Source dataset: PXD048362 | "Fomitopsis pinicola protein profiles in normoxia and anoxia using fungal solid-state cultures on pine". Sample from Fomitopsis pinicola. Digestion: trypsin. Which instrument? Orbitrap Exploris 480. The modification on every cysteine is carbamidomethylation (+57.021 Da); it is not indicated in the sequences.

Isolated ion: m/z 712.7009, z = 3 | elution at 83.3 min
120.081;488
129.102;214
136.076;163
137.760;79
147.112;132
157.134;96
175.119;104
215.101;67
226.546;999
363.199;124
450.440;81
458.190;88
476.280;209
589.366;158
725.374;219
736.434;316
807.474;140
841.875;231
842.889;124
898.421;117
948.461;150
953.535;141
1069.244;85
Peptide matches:
- AIAHFNAPGSTDFAFLLSTR 90%
Elemental formula: C98H146N26O28 | Monoisotopic mass: 2135.0800 Da | Mass error: +0.4 ppm | Intensity explained: 46% | Cleavages seen: 7 of 19 | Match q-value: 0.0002 | Neutral mass: 2135.081 Da | Residues the ladder does not order: A1-A7, P8-F13, S18-T19
Peak assignments: 175.119 (y1); 363.199 (y3); 476.280 (y4); 589.366 (y5); 736.434 (y6); 807.474 (y7); 725.374 (b7); 948.461 (b10-H2O); 157.134 (a2); 458.190 (internal PGSTD); 120.081 (F immonium)